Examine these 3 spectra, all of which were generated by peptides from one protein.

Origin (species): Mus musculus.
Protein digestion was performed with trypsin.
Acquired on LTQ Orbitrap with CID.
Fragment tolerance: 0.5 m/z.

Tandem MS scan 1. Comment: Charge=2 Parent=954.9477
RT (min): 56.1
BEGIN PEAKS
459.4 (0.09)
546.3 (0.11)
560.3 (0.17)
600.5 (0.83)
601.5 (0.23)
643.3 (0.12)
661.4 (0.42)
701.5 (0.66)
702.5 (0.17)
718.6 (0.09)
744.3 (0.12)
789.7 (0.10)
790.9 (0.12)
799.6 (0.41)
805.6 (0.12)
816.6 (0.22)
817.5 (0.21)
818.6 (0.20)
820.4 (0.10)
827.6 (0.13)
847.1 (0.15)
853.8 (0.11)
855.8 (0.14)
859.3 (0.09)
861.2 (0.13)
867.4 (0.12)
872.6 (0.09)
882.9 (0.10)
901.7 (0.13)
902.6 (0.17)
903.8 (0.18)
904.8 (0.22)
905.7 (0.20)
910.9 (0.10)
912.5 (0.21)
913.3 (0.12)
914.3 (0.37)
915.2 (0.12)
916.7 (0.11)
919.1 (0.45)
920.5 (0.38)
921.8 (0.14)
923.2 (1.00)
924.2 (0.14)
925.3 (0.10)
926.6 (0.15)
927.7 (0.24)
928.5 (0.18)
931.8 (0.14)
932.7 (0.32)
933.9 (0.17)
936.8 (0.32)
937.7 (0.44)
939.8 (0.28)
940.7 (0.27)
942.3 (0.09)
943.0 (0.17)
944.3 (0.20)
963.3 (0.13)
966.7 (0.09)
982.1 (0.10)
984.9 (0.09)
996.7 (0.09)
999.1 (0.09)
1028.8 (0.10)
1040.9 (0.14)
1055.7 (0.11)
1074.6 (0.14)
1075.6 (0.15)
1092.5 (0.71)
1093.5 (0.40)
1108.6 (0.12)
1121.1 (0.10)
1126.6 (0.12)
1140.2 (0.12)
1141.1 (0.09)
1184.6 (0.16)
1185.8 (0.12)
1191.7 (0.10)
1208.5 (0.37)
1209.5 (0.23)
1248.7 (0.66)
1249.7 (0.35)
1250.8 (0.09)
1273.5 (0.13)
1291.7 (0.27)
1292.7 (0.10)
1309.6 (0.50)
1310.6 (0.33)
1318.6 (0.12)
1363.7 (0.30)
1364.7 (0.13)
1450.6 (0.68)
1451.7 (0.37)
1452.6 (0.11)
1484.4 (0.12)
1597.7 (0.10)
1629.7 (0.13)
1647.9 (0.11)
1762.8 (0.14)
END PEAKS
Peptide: TPLFSDGVEM(+15.99)DTPQLDK
Confidence: confident
Also possible: none close
Annotation: 600.5 [y5]; 701.5 [y6]; 816.6 [y7]; 963.3 [y8]; 1092.5 [y9]; 1191.7 [y10]; 1248.7 [y11]; 1363.7 [y12]; 1450.6 [y13]; 1597.7 [y14]; 799.6 [y14²⁺]; 459.4 [b4]; 546.3 [b5]; 661.4 [b6]; 1208.5 [b11]; 1309.6 [b12]; 1647.9 [b15]; 1762.8 [b16]; 1074.6 [y9-H2O]; 643.3 [b6-H2O]; 1291.7 [b12-H2O]; 1629.7 [b15-H2O]; 1075.6 [b10-H2O or y9-NH3]; 601.5 [y5 iso1]; 702.5 [y6 iso1]; 1209.5 [b11 iso1]; 1249.7 [y11 iso1]; 1292.7 [b12-H2O iso1]; 1310.6 [b12 iso1]; 1364.7 [y12 iso1]; 1451.7 [y13 iso1]

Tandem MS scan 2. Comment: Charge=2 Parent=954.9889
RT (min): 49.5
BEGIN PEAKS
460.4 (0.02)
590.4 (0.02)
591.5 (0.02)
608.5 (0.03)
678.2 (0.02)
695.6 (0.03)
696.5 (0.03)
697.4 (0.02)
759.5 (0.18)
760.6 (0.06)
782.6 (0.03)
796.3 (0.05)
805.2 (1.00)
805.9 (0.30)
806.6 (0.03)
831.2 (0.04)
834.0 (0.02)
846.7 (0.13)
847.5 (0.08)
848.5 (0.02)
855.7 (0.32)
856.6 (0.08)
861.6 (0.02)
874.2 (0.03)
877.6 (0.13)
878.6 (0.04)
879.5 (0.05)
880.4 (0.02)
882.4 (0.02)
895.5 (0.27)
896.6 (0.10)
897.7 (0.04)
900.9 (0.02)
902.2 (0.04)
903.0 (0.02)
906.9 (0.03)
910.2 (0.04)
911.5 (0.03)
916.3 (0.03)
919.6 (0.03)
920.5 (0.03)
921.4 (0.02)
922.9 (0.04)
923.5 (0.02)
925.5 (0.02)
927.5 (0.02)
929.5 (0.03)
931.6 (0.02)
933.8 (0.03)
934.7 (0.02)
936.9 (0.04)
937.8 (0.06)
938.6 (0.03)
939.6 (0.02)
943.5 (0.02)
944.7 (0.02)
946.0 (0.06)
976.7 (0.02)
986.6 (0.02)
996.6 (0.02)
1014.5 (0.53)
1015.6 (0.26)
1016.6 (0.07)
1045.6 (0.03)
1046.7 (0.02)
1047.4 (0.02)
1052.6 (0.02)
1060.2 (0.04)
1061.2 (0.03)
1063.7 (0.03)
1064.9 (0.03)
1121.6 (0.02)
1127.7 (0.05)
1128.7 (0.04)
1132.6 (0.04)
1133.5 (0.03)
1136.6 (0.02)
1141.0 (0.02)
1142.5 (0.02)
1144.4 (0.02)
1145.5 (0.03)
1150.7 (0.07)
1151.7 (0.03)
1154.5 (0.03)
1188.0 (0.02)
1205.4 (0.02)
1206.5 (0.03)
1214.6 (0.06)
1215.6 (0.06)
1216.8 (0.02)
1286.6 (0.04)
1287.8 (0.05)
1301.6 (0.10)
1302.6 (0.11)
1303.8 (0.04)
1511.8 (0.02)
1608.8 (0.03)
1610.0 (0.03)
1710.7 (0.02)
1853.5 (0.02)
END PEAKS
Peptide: AQTPPISSLPASPSDEVGR
Confidence: confident
Also possible: none close
Annotation: 460.4 [y4]; 759.5 [y7]; 1014.5 [y10]; 1127.7 [y11]; 1214.6 [y12]; 1301.6 [y13]; 1511.8 [y15]; 1608.8 [y16]; 805.2 [y16²⁺]; 855.7 [y17²⁺]; 919.6 [y18²⁺]; 608.5 [b6]; 695.6 [b7]; 782.6 [b8]; 895.5 [b9]; 1063.7 [b11]; 1150.7 [b12]; 996.6 [y10-H2O]; 846.7 [y17-H2O²⁺]; 590.4 [b6-H2O]; 591.5 [b6-NH3]; 877.6 [b9-H2O]; 1045.6 [b11-H2O]; 1132.6 [b12-H2O]; 946.0 [precursor-H2O²⁺]; 760.6 [y7 iso1]; 896.6 [b9 iso1]; 1015.6 [y10 iso1]; 1128.7 [y11 iso1]; 1133.5 [b12-H2O iso1]; 1151.7 [b12 iso1]

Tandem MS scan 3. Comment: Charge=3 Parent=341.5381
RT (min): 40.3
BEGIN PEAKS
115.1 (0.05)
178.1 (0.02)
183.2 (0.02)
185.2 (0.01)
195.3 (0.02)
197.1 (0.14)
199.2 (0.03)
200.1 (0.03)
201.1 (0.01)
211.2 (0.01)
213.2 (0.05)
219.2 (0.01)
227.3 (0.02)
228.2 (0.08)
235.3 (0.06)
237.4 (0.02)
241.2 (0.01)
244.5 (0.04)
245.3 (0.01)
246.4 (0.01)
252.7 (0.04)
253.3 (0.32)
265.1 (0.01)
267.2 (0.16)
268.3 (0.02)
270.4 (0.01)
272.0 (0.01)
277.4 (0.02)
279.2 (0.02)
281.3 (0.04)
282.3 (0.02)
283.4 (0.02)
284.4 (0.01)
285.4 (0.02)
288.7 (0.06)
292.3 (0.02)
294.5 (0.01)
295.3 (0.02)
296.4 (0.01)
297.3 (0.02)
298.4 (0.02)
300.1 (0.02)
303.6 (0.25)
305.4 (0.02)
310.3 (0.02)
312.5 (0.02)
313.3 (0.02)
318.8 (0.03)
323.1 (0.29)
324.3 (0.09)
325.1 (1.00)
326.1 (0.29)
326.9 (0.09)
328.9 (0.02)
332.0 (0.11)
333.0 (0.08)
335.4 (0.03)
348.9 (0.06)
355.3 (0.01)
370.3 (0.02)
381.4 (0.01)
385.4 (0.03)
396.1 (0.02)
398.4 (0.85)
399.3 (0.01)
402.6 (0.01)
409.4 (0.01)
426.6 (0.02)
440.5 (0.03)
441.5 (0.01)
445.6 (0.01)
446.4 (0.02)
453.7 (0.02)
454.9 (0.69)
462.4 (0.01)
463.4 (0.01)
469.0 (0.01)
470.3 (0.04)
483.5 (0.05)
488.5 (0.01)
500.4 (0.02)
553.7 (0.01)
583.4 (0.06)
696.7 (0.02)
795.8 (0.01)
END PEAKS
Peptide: GGIVLIDAHK
Confidence: confident
Also possible: none close
Annotation: 470.3 [y4]; 583.4 [y5]; 292.3 [y5²⁺]; 348.9 [y6²⁺]; 398.4 [y7²⁺]; 454.9 [y8²⁺]; 303.6 [y8³⁺]; 483.5 [y9²⁺]; 115.1 [b2]; 228.2 [b3]; 267.2 [y2-NH3]; 200.1 [a3]

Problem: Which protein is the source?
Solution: HECT-type E3 ubiquitin transferase (Herc1, E9PZP8).